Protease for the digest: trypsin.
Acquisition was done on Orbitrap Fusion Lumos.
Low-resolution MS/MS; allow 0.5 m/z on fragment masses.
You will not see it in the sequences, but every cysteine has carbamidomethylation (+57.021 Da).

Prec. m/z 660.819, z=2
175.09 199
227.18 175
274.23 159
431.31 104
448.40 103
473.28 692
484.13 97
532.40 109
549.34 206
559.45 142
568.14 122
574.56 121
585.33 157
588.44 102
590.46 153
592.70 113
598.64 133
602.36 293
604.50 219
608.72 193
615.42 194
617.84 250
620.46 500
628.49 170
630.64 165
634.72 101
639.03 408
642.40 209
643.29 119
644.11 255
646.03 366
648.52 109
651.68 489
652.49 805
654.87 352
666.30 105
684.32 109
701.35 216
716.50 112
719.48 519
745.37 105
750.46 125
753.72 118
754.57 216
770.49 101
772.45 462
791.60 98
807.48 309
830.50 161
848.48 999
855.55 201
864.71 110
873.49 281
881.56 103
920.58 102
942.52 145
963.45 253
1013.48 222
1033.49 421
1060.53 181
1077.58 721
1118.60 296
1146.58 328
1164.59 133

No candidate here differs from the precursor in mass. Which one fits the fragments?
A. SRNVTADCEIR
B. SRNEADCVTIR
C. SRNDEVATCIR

C, peptide SRNDEVATCIR.

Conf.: 0.99
Fragment ions:
| m/z | ion |
|---|---|
| 175.09 | y1 |
| 227.18 | b2-NH3 |
| 431.31 | y3-NH3 |
| 448.40 | y3 |
| 473.28 | b4 |
| 549.34 | y4 |
| 585.33 | b5-NH3 |
| 602.36 | b5 |
| 620.46 | y5 |
| 651.68 | precursor-H2O++ |
| 684.32 | b6-NH3 |
| 701.35 | b6 |
| 719.48 | y6 |
| 772.45 | b7 |
| 830.50 | y7-H2O |
| 848.48 | y7 |
| 855.55 | b8-H2O |
| 873.49 | b8 |
| 963.45 | y8 |
| 1033.49 | b9 |
| 1060.53 | y9-NH3 |
| 1077.58 | y9 |
| 1118.60 | a10 |
| 1146.58 | b10 |